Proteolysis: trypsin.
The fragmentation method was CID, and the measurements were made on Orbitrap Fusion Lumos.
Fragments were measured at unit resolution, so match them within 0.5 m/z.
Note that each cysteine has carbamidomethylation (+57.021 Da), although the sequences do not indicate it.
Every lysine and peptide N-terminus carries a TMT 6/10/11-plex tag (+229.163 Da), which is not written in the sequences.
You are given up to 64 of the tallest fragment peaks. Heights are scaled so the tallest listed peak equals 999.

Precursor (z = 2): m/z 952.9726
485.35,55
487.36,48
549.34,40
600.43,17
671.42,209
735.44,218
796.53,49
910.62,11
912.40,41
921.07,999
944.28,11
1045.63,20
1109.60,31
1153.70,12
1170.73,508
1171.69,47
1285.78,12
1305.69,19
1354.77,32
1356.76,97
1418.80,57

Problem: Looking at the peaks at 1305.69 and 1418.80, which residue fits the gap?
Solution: Observed difference: 113.11. Matching residue: leucine or isoleucine (L/I). Residue mass: 113.08.

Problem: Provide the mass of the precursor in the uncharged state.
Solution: 1903.931 Da, obtained as 2 × (m/z − 1.00728).

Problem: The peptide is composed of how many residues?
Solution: Residues: 15.

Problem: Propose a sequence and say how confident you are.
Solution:
* GM[Oxidation]DADPYNPVLPTNR 99%

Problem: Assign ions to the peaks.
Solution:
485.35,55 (unknown)
487.36,48 (y4)
549.34,40 (b3)
600.43,17 (y5)
671.42,209 (unknown)
735.44,218 (b5)
796.53,49 (y7)
910.62,11 (y8)
912.40,41 (unknown)
921.07,999 (unknown)
944.28,11 (unknown)
1045.63,20 (unknown)
1109.60,31 (b8)
1153.70,12 (y10-NH3)
1170.73,508 (y10)
1171.69,47 (y10 isotope)
1285.78,12 (y11)
1305.69,19 (b10)
1354.77,32 (unknown)
1356.76,97 (y12)
1418.80,57 (b11)